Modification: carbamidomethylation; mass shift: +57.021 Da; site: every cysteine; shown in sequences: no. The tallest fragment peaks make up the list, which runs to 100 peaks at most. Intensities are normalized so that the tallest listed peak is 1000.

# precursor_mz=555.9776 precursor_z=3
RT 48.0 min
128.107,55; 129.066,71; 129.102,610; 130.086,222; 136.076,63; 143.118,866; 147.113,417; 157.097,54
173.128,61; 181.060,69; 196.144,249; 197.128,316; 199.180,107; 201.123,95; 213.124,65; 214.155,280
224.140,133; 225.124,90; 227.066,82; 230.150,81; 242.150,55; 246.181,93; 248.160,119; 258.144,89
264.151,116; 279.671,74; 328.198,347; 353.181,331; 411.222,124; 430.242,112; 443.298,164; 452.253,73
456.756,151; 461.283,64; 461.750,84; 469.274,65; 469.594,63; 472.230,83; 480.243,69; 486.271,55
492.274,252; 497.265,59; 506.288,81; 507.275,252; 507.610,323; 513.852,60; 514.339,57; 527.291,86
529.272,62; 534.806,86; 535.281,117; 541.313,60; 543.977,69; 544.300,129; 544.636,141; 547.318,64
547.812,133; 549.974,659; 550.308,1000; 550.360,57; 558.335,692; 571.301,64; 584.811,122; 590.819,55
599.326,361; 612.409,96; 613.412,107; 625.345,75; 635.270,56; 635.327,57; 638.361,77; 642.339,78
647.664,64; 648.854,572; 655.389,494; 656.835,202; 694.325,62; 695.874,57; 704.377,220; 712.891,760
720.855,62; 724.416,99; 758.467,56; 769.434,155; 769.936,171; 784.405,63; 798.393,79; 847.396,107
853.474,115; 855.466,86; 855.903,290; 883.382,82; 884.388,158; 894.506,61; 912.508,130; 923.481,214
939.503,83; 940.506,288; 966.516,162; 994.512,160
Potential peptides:
#1 QLQVWREAPPGTRK (98%)
Chemical formula: C74H120N24O20
Calculated monoisotopic mass: 1664.9111 Da
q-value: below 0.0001
Protein match: RNA helicase (LOC113501367, A0A7E5WDN9)
Protein's organism: Trichoplusia ni
Measured neutral mass: 1664.911 Da
Labelled peaks: 129.102 -> y1-H2O+ | 130.086 -> y1-NH3+ | 147.113 -> y1+ | 214.155 -> a2+ | 224.140 -> b2-H2O+ | 225.124 -> b2-NH3+ | 242.150 -> b2+ | 279.671 -> y5++ | 328.198 -> y6++ | 353.181 -> b3-NH3+ | 452.253 -> b4-NH3+ | 461.283 -> y4+ | 461.750 -> b7-H2O++ | 469.274 -> b4+ | 472.230 -> int. WRE | 497.265 -> b8-H2O++ | 506.288 -> y9++ | 541.313 -> y5-NH3+ | 549.974 -> prec-H2O+++ | 550.308 -> prec-H2O+++ isotope | 558.335 -> y5+ | 571.301 -> int. VWRE | 590.819 -> y10-NH3++ | 599.326 -> y10++ | 638.361 -> y6-NH3+ | 655.389 -> y6+ | 704.377 -> y12-NH3++ | 712.891 -> y12++ | 769.434 -> y13++ | 769.936 -> y13++ isotope | 855.466 -> y8+ | 912.508 -> a7+ | 923.481 -> b7-NH3+ | 940.506 -> b7+ | 994.512 -> b8-NH3+

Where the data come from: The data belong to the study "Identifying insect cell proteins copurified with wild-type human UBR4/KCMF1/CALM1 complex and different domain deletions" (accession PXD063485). Biological source: Trichoplusia ni. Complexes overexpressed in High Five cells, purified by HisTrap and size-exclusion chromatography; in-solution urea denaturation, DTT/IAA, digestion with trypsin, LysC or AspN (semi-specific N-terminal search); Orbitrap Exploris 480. Sample details: strain: High Five cells; material: purified recombinant human UBR4/KCMF1/CALM1 complex with copurified insect proteins; extract: HisTrap affinity and size-exclusion purification. Proteolysis was carried out with trypsin. Precursors were fragmented using HCD; instrument: Orbitrap Exploris 480.